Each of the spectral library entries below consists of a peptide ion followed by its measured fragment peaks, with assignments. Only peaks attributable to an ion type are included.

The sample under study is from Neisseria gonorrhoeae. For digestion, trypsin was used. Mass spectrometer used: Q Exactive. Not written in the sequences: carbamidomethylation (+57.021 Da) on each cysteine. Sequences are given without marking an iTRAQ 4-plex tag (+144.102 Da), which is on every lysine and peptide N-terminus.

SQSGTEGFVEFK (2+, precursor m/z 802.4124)
145.109	36	whole tag
204.147	13	a_1
232.141	21	b_1
291.215	100	y_1
438.284	80	y_2
549.317	16	y_3-H2O
567.327	34	y_3
587.287	13	b_5-H2O
666.393	22	y_4
734.346	20	b_6
791.364	28	b_7
870.486	34	y_6
910.439	14	a_8
938.431	29	b_8
999.520	17	y_7
1037.503	13	b_9
1157.594	15	y_9
1166.549	13	b_10
1244.637	29	y_10
Chance of being right: 0.99

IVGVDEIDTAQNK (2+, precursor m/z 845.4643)
145.109	97	whole tag
230.198	36	a_1
258.193	57	b_1
291.214	43	y_1
357.262	19	b_2
388.229	9	y_2-NH3
405.257	46	y_2
414.283	64	b_3
485.358	18	a_4
513.352	31	b_4
515.307	11	y_3-H2O
516.290	31	y_3-NH3
533.316	26	y_3
604.353	35	y_4
628.378	47	b_5
688.375	10	y_5-NH3
705.401	64	y_5
757.423	43	b_6
803.409	9	y_6-NH3
820.426	53	y_6
870.509	13	b_7
933.513	24	y_7
985.538	15	b_8
1044.539	13	y_8-H2O
1062.555	22	y_8
1177.583	59	y_9
1276.653	11	y_10
1333.669	61	y_11
1432.740	67	y_12
1689.925	100	parent
Chance of being right: 0.99